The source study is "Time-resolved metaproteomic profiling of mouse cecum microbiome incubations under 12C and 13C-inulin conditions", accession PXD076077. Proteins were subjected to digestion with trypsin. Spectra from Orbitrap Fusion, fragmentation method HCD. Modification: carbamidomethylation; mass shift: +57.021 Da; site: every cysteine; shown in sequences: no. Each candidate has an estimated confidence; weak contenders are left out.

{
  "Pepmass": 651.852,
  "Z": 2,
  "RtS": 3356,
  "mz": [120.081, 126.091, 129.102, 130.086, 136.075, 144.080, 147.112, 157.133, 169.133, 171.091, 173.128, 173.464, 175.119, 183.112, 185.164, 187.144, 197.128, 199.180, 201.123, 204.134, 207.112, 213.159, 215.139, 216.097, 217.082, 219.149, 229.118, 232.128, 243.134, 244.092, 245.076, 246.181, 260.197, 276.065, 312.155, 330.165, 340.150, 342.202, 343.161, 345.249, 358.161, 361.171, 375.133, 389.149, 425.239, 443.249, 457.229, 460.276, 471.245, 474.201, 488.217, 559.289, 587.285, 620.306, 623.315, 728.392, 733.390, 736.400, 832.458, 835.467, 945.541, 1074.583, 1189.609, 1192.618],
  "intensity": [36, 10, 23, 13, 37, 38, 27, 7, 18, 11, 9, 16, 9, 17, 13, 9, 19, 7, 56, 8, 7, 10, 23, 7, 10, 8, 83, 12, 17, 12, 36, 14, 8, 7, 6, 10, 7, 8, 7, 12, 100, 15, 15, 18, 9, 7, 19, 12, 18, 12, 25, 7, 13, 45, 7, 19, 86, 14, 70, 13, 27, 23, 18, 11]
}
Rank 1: IDELVICDVVK - 99%
Monoisotopic mass: 1301.6901 Da | Bond coverage: 10 of 10 | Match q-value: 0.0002 | Neutral mass: 1301.689 Da
Fragment assignments:
mz,ion
358.161,b3
733.390,y6
229.118,b2
832.458,y7
201.123,a2
620.306,y5
245.076,internal DE
945.541,y8
147.112,y1
488.217,internal VICD
129.102,y1-H2O
1074.583,y9
215.139,internal EL-CO
457.229,internal DELV
1189.609,y10
471.245,b4
389.149,internal ICD
243.134,internal EL
375.133,internal CDV
246.181,y2
130.086,y1-NH3
185.164,internal LV-CO
345.249,y3
474.201,internal CDVV
460.276,y4
217.082,internal DE-CO
213.159,internal LV
330.165,a3
342.202,internal ELV
276.065,internal CD
340.150,b3-H2O
443.249,y4-NH3